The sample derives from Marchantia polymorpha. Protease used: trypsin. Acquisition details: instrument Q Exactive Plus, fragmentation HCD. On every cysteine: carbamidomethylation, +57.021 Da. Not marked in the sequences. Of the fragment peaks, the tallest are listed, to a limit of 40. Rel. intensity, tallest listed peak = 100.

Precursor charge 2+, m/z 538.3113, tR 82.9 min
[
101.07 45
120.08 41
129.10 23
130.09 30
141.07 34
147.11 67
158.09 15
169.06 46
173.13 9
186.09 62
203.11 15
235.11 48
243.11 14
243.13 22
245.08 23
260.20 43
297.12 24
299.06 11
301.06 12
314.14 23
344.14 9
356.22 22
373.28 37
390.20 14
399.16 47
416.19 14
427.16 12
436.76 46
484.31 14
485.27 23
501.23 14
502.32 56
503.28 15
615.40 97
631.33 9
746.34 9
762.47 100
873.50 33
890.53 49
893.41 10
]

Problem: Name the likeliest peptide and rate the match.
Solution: ANQFLELLK
P(correct): 99%

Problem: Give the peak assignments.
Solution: 101.07: Imm-Q | 120.08: Imm-F | 129.10: y1-H2O | 130.09: y1-NH3 | 147.11: y1 | 158.09: a2 | 169.06: b2-NH3 | 186.09: b2 | 243.11: int NQ | 243.13: int LE | 260.20: y2 | 297.12: b3-NH3 | 314.14: b3 | 356.22: int LEL | 373.28: y3 | 436.76: y7-H2O^2+ | 484.31: y4-H2O | 502.32: y4 | 615.40: y5 | 762.47: y6 | 873.50: y7-NH3 | 890.53: y7

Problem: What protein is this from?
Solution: Coatomer subunit delta (AXG93_3810s1120, A0A176VDM9), residues 379 to 387; the same sequence is also encoded elsewhere (other genes: 1).

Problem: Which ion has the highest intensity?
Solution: The peak at m/z 762.47 is y6: the last 6 residues (FLELLK), charge 1+.

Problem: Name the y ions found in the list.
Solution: y1, y2, y3, y4, y5, y6 and y7.